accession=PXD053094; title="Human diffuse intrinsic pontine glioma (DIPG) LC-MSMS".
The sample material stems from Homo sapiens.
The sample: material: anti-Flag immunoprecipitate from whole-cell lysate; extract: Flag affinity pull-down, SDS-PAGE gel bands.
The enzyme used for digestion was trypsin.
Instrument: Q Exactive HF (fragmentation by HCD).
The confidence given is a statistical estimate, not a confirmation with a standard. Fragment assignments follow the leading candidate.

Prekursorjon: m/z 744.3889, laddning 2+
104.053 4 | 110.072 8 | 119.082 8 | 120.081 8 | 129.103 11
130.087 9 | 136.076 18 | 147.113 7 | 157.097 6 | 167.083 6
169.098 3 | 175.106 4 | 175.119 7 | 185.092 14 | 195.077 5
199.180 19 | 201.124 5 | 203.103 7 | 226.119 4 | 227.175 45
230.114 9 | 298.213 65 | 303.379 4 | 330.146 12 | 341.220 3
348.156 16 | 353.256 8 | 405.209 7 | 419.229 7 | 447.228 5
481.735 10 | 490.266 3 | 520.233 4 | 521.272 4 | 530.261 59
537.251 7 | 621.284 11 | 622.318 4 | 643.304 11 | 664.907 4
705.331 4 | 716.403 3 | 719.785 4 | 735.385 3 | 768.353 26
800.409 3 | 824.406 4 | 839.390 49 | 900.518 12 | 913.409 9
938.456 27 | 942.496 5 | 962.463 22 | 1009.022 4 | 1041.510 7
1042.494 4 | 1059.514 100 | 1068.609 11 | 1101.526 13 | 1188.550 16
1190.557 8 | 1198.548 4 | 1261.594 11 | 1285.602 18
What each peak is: 147.113 -> y1; 521.272 -> y4; 622.318 -> y5; 962.463 -> y8; 481.735 -> y8++; 1059.514 -> y9; 530.261 -> y9++; 1190.557 -> y10; 1261.594 -> y11; 227.175 -> b2; 298.213 -> b3; 129.103 -> y1-H2O; 130.087 -> y1-NH3; 1041.510 -> y9-H2O; 1042.494 -> y9-NH3; 199.180 -> a2; 735.385 -> prec-H2O++; 201.124 -> int. TV; 104.053 -> imm(M)
Suggested sequence: LLAMPPNETC(+71.04)TVK
Probability correct: 70%